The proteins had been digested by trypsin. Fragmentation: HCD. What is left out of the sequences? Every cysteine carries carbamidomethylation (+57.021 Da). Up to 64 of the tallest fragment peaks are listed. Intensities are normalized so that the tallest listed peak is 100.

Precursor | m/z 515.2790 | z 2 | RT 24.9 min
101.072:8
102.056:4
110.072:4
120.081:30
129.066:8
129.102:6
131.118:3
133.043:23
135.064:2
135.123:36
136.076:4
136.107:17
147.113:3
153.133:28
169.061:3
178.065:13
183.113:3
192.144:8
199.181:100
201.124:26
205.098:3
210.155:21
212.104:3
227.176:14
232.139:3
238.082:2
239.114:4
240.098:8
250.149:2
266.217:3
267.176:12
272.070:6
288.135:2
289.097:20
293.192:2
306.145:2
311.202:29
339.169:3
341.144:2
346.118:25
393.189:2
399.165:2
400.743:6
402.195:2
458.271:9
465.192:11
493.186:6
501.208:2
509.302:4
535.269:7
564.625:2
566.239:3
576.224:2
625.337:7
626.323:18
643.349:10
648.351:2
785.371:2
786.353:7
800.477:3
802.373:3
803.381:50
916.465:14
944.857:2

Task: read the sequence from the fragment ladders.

For precursor m/z 515.2790 and charge 2+: neutral mass 1028.543 Da.

For the y series, read from the C-terminus and start from water plus a proton (19.018):
y1 153.133: +134.115 = K(+6.02)
y2 210.155: +57.022 = G
y3 311.202: +101.047 = T
y4 458.271: +147.069 = F
y6 643.349: +185.078 = a gap consistent with A + N, or G + Q
y7 803.381: +160.032 = C(+57.02)
y8 916.465: +113.084 = L/I
From the last y ion up to MH+: 113.09 = L/I

These singly charged ions give only part of the sequence: LLC{185.078}FTGK(+6). I and L are not distinguished.

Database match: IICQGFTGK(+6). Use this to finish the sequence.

185.078 Da is QG, whose residues add up to 185.080.
The whole peptide comes to 1028.542 Da, against 1028.543 measured.

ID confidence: very strong
Annotation: imm(Q) (101.072) | imm(F) (120.081) | imm(C(cam)) (133.043) | y1-H2O (135.123) | y1-NH3 (136.107) | y1 (153.133) | y2-H2O (192.144) | a2 (199.181) | internal-GF (205.098) | y2 (210.155) | b2 (227.176) | internal-GFT-H2O (288.135) | internal-CQ (289.097) | y3-H2O (293.192) | internal-GFT (306.145) | y3 (311.202) | internal-CQG (346.118) | y7-H2O(2+) (393.189) | y7(2+) (402.195) | y4 (458.271) | internal-CQGF (493.186) | y6-H2O (625.337) | y6-NH3 (626.323) | y6 (643.349) | y7-H2O (785.371) | y7-NH3 (786.353) | y7 (803.381) | y8 (916.465)